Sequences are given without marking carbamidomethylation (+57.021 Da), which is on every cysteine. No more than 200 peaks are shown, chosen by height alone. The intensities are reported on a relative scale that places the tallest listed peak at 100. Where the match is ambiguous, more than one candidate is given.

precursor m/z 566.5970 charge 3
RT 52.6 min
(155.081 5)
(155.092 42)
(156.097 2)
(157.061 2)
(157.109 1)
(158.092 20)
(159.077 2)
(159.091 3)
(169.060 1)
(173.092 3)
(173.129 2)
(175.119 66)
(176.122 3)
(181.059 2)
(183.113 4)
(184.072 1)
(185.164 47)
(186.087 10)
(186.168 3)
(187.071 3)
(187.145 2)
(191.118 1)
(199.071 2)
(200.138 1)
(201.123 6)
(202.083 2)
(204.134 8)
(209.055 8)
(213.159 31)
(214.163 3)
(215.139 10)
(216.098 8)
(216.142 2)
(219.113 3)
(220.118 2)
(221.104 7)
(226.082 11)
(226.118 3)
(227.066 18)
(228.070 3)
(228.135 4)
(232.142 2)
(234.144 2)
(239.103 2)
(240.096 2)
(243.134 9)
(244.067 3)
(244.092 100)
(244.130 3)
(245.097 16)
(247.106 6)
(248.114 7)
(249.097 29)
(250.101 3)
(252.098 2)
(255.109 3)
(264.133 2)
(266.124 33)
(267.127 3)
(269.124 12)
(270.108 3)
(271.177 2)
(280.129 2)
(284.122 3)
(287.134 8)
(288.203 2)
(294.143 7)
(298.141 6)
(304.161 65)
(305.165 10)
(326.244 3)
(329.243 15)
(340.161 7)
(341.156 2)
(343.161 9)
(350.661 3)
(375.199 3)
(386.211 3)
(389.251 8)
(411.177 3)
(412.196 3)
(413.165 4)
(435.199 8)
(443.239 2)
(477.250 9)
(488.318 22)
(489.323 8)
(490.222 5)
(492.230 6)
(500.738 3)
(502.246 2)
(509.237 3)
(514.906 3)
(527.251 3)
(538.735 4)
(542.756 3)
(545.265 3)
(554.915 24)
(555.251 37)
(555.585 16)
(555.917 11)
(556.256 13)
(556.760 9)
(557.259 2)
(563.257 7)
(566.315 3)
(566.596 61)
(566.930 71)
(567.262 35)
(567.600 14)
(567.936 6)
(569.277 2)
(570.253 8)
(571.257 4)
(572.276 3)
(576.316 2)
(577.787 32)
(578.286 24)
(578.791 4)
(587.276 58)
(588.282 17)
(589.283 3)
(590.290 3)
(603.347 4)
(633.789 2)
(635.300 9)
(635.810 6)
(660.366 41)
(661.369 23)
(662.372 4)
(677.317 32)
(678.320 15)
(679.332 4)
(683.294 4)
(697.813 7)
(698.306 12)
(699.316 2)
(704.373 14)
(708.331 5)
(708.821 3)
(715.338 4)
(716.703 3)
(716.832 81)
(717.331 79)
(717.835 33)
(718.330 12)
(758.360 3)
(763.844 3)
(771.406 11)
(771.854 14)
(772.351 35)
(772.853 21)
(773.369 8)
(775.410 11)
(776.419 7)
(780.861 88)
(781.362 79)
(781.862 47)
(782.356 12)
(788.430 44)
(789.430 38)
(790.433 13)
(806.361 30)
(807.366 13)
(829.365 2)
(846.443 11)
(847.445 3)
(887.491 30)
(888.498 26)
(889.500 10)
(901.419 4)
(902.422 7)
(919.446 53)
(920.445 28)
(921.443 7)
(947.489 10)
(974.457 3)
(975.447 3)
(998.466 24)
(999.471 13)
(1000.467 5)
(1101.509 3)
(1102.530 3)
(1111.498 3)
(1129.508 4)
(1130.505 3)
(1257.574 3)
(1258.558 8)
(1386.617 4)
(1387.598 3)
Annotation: y1 +R (175.119), y2 +E (304.161), y4 +GE (490.222), y5 +P (587.276), y5(2+) (294.143), y6 +Q (715.338), y7 +W (901.419), y8 +P (998.466), y9(2+) +R (577.787), y10(2+) +D (635.300), y11(2+) +Y (716.832), y12(2+) +Q (780.861), b2 +HQ (266.124), b5(2+) +YDR (350.661), b7(2+) +PW (492.230), b8 +Q (1111.498), b11(2+) +PGE (697.813), y1-H2O (157.109), y1-NH3 (158.092), y2-NH3 (287.134), y5-NH3 (570.253), y6-NH3 (698.306), y12-H2O(2+) (771.854), y12-NH3(2+) (772.351), b2-H2O (248.114), b2-NH3 (249.097), b3-H2O (411.177), b5-NH3 (683.294), parent(3+) (566.596), int PG (155.081), int GE-CO (159.077), int GE-H2O (169.060), int GE (187.071), int QP (226.118), int PGE (284.122), int PWQ (412.196), int PGEE (413.165), int YDR (435.199), int QYDR (563.257), immonium W (159.091), y1+i (176.122), b2-NH3+i (250.101), b2+i (267.127), y2+i (305.165), parent(3+)+i (566.930), parent(3+)+2i (567.262), parent(3+)+3i (567.600), y5-NH3+i (571.257), y9(2+)+i (578.286), y9(2+)+2i (578.791), y5+i (588.282), y5+2i (589.283), y11(2+)+i (717.331), y11(2+)+2i (717.835), y11(2+)+3i (718.330), y12-NH3(2+)+i (772.853), y12(2+)+i (781.362), y12(2+)+2i (781.862), y8+i (999.471), y8+2i (1000.467)
Best hit: HQYDRPWQPGEER (prob. 0.99)
Mods: none
Chemical formula: C74H104N24O23
Calculated monoisotopic mass: 1696.7706 Da
Mass error: -0.9 ppm
Explained intensity: 49%
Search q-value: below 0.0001
From protein: CobW (SPO2862, Q5LPI6)
Location: 309-321
Protein's organism: Ruegeria pomeroyi
Precursor neutral mass: 1696.769 Da
Stretches of unproven order: G10-E11
Looks chimeric with: DQVQGDVTIR [z=2] - b2 (244.092), y2 (288.203), b3 (343.161), y3 (389.251), y4 (488.318), y5 (603.347), y6 (660.366), y7 (788.430), y8 (887.491)

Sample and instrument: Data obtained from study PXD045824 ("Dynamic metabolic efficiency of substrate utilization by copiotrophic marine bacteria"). The study covers Alteromonas macleodii and Ruegeria pomeroyi DSS-3. Sample details: strain: DSS-3; material: cells; medium: acetate. The sample was digested using trypsin. Spectra were acquired on Orbitrap Fusion.